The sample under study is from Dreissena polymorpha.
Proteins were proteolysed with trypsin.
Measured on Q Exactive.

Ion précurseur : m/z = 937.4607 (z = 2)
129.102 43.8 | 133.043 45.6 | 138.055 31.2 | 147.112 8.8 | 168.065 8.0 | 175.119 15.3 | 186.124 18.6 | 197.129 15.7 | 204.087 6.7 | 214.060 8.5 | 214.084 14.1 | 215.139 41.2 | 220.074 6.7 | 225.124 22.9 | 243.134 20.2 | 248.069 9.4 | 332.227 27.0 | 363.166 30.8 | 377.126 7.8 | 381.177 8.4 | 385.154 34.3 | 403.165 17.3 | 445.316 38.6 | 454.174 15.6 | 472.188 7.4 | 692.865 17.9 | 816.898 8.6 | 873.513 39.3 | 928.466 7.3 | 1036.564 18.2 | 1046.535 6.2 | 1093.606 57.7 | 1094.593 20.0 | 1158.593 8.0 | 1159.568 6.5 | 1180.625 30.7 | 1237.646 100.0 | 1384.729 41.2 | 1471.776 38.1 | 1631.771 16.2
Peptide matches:
1) EIC(cam)SFGSGYGGNSILGKK [likely]
2) EIC(cam)SFGSGYGGNSLLGKK [unlikely]
Leucine and isoleucine cannot be told apart here.
Ions assigned (top candidate): 129.102 [y1-H2O] | 133.043 [imm. C(cam)] | 147.112 [y1] | 186.124 [GK internal] | 215.139 [a2] | 220.074 [C(cam)S-CO internal] | 225.124 [b2-H2O] | 243.134 [b2] | 248.069 [C(cam)S internal] | 332.227 [y3] | 385.154 [b3-H2O] | 403.165 [b3] | 445.316 [y4] | 472.188 [b4-H2O] | 692.865 [y14 2+] | 873.513 [y9] | 928.466 [parent-H2O 2+] | 1036.564 [y10] | 1093.606 [y11] | 1180.625 [y12] | 1237.646 [y13] | 1384.729 [y14] | 1471.776 [y15] | 1631.771 [y16]